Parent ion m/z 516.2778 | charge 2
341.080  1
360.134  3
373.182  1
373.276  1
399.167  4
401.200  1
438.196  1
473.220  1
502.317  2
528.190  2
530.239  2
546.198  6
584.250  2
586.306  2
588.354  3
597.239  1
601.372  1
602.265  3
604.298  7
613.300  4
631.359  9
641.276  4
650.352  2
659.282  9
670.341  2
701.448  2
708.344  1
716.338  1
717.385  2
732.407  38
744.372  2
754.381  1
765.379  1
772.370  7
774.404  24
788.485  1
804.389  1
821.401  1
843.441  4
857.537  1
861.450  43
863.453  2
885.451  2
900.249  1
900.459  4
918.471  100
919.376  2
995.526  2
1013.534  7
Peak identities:
m/z 373.276: y3
m/z 502.317: y4
m/z 631.359: y5
m/z 732.407: y6
m/z 861.450: y7
m/z 918.471: y8
m/z 401.200: b4
m/z 530.239: b5
m/z 659.282: b6
m/z 772.370: b7
m/z 885.451: b8
m/z 843.441: y7-18
m/z 900.459: y8-18
m/z 641.276: b6-18
m/z 744.372: a7
m/z 360.134: int. ETE
m/z 473.220: int. TEEI
Rank 1: LGETEEILK
Confidence: near certain
Modifications: none | Formula: C45H78N10O17 | Precursor mass error: -13.2 ppm | Share of listed intensity explained: 71% | Backbone bonds with an ion: 8 of 8 | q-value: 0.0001 | Protein match: Eukaryotic translation initiation factor 3 subunit E (INT6, A0A9W4UKV9) | Residues: 323-331 | Species: Periconia digitata | Stretches of unproven order: none

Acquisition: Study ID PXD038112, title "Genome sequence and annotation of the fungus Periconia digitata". In terms of species, the sample is from Periconia digitata. Digestion was done with trypsin. The spectra were recorded on timsTOF Pro.